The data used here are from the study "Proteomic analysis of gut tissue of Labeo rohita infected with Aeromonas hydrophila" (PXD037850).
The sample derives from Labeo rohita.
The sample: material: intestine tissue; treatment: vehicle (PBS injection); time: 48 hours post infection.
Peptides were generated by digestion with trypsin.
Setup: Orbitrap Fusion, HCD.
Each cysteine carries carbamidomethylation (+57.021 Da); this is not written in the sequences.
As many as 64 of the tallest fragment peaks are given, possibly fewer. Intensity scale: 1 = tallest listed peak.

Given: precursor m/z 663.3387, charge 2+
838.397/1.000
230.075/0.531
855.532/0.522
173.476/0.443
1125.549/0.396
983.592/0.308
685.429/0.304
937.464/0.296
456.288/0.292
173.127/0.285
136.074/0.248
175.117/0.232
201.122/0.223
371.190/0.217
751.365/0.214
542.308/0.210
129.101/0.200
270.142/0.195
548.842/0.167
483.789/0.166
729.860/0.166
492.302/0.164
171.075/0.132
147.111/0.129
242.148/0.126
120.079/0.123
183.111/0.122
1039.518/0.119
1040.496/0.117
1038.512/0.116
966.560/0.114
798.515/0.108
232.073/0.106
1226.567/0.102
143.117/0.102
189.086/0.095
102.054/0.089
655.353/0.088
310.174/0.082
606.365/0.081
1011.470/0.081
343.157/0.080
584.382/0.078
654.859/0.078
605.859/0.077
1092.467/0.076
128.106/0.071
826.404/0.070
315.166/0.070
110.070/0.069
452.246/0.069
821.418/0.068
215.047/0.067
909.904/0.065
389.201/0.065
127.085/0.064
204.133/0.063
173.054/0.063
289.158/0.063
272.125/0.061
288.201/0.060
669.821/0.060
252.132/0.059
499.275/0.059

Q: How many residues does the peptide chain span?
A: It contains 12 residues.

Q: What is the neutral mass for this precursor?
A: A neutral mass of 1324.663 Da follows from (m/z − 1.00728) × 2.

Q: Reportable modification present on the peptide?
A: Negative.

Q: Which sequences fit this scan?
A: {"VTSTVSSFEVNR": "99%"}

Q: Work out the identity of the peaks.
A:
* 102.05 = E immonium
* 120.08 = F immonium
* 173.13 = a2
* 175.12 = y1
* 183.11 = b2-H2O
* 201.12 = b2
* 270.14 = b3-H2O
* 289.16 = y2
* 343.16 = internal EVN
* 371.19 = b4-H2O
* 389.20 = b4
* 751.37 = y6
* 838.40 = y7
* 937.46 = y8
* 1038.51 = y9
* 1039.52 = y9 M+1
* 1125.55 = y10

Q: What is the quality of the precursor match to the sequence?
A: Calculation gives m/z 663.3384, hence an error of +0.4 ppm.

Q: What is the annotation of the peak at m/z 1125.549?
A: m/z: 1125.549 | Ion: y10 | Description: the last 10 residues (STVSSFEVNR), charge 1+